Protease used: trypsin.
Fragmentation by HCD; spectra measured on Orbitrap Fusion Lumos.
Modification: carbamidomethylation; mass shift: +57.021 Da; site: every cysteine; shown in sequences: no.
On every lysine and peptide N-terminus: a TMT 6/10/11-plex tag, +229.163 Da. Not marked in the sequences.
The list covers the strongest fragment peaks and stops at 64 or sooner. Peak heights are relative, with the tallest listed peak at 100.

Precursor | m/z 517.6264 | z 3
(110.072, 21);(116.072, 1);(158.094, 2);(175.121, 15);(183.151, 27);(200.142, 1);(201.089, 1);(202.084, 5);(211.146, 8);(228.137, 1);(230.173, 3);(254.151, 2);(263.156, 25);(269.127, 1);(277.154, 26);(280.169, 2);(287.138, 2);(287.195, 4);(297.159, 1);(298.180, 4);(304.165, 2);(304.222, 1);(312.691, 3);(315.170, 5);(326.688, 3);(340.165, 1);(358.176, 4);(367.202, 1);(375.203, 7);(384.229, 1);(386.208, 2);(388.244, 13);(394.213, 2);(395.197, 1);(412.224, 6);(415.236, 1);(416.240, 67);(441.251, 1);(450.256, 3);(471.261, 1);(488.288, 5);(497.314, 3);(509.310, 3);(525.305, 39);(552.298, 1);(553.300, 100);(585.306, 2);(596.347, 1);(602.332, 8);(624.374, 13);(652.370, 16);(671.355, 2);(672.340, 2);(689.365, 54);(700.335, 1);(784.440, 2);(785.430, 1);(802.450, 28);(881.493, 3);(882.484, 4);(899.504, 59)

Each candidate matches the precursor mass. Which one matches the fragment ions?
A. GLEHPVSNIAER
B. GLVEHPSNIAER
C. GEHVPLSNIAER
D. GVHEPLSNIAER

Answer: C
b and y ions with a match: 7 for A, 7 for B, 15 for C and 12 for D.

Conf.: near certain, 99%
Annotation: 110.072 [Imm-H], 158.094 [y1-NH3], 175.121 [y1], 183.151 [internal PL-CO], 200.142 [internal NI-CO], 201.089 [internal AE], 202.084 [internal SN], 211.146 [internal PL], 228.137 [internal NI], 230.173 [cleaved tag], 277.154 [b3++], 280.169 [internal PLS-H2O], 287.138 [y2-NH3], 287.195 [b1], 297.159 [internal LSN-H2O], 298.180 [internal PLS], 304.165 [y2], 315.170 [internal LSN], 326.688 [b4++], 358.176 [y3-NH3], 375.203 [y3], 386.208 [internal SNIA], 388.244 [a2], 412.224 [internal PLSN], 416.240 [b2], 441.251 [y8-H2O++], 450.256 [y8++], 471.261 [y4-NH3], 488.288 [y4], 525.305 [a3], 553.300 [b3], 585.306 [y5-NH3], 596.347 [internal PLSNIA], 602.332 [y5], 624.374 [a4], 652.370 [b4], 671.355 [y6-H2O], 672.340 [y6-NH3], 689.365 [y6], 784.440 [y7-H2O], 785.430 [y7-NH3], 802.450 [y7], 881.493 [y8-H2O], 882.484 [y8-NH3], 899.504 [y8]